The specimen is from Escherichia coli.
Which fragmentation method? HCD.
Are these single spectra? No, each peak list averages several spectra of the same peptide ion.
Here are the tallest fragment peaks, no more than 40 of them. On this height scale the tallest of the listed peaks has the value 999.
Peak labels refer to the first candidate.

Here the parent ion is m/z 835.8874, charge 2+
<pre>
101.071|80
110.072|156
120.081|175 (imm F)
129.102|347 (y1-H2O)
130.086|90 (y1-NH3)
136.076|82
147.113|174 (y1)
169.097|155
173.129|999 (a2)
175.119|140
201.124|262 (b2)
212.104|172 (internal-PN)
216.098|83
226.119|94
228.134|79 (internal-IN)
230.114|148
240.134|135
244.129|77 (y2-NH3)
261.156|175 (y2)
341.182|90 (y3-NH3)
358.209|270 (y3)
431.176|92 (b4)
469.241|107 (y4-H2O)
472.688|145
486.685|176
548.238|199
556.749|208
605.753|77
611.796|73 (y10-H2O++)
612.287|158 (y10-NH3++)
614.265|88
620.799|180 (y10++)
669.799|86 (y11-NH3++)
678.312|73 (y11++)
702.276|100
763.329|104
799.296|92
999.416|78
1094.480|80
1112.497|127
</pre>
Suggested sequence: TVDDFINEVIEPNK with a potassium ion in place of a proton (+37.956 Da); the site is not settled, 90%
Protein: Uncharacterized protein YggL (yggL, P38521)
Location: 41-54
Taxon: Escherichia coli